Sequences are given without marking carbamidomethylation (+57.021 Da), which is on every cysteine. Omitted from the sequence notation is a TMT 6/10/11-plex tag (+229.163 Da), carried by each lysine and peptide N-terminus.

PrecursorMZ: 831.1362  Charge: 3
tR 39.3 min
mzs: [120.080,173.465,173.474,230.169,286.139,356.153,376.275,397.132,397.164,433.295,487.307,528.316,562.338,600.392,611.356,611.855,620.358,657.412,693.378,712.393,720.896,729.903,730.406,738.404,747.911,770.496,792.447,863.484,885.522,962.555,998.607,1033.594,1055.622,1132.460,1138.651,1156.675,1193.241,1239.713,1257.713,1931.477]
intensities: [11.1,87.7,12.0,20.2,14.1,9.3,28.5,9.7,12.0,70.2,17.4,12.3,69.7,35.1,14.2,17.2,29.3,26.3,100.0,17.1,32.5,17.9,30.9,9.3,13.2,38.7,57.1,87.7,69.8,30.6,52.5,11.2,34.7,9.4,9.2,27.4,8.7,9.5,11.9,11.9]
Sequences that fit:
1. GTVIGIDLGTTNSAVAVMEGK: 0.90
Calculated mass: 2490.3769 Da; Backbone bonds with an ion: 17 of 20; Protein match: Iron-sulfur cluster biogenesis chaperone, mitochondrial (CTHT_0033740, G0S5V3); Position in protein: 41-61; Species: Chaetomium thermophilum
Fragment ions: 376.275 y1, 433.295 y2, 562.338 y3, 693.378 y4, 792.447 y5, 863.484 y6, 962.555 y7, 1033.594 y8, 487.307 b3, 600.392 b4, 657.412 b5, 770.496 b6, 885.522 b7, 998.607 b8, 1055.622 b9, 1156.675 b10, 1257.713 b11, 1239.713 b11-H2O, 286.139 GID internal, 230.169 whole tag

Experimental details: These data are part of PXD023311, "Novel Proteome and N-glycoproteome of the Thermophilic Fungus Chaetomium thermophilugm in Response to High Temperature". The sample was sourced from Thermochaetoides thermophila. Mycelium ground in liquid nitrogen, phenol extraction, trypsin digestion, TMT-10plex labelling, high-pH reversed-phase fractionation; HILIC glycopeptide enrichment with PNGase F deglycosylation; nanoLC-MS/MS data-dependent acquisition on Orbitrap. The sample: strain: CGMCC 3.17990; material: mycelium; medium: CCM medium; time: 3 days growth; temperature: 30, 50 and 55 °C mixed in one TMT set; fraction: 9. For digestion, trypsin was used. Spectra were recorded on Q Exactive Plus using HCD fragmentation.